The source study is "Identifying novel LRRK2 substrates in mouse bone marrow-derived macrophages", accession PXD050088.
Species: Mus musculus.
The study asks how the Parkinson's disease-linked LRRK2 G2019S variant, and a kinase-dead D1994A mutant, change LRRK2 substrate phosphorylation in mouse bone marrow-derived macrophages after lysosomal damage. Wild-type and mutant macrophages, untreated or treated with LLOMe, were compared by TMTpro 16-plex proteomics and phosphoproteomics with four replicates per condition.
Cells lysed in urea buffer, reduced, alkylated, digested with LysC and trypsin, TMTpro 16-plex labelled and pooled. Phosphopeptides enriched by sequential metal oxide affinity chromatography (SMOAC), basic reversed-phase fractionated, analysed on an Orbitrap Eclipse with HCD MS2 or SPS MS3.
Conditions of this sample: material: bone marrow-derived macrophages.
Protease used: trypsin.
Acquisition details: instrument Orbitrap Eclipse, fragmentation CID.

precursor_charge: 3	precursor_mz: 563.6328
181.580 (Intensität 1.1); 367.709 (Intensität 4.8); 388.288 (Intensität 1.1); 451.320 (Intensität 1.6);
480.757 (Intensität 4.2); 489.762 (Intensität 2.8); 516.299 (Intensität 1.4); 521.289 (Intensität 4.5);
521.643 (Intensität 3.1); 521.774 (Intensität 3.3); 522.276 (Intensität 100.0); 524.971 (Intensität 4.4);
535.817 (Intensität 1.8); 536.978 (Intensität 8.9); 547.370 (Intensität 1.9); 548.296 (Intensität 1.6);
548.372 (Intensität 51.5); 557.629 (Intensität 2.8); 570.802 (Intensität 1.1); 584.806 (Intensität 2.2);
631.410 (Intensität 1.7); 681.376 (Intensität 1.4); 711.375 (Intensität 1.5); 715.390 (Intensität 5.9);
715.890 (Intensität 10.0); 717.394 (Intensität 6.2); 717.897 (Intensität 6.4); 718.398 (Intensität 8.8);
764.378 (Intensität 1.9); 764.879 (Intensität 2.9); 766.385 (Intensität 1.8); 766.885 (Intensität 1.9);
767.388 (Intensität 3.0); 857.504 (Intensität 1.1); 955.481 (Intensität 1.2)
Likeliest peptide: (+304.21)-SEGRPET(+79.97)PK(+304.21)
Estimated probability: 99%
Modified residues: a TMTpro tag on the N-terminus, phosphorylation on T7 and a TMTpro tag on K9 | Precursor mass error: -1.5 ppm | Explained intensity: 69% | Source protein: Nipped-B-like protein (Nipbl, Q6KCD5) | Organism: Mus musculus | Observed mass: 1687.877 Da | Stretches of unproven order: S1-E2, G3-R4, P5-E6
What each peak is:
b4^2+	367.709
y1	451.320
b6^2+	480.757
b2	521.289
b7-98^2+	522.276
y7-98^2+	535.817
y2	548.372
precursor-18^3+	557.629
b8-98^2+	570.802
y7^2+	584.806
y3-98	631.410
y3-18	711.375
y5-98	857.504
y5	955.481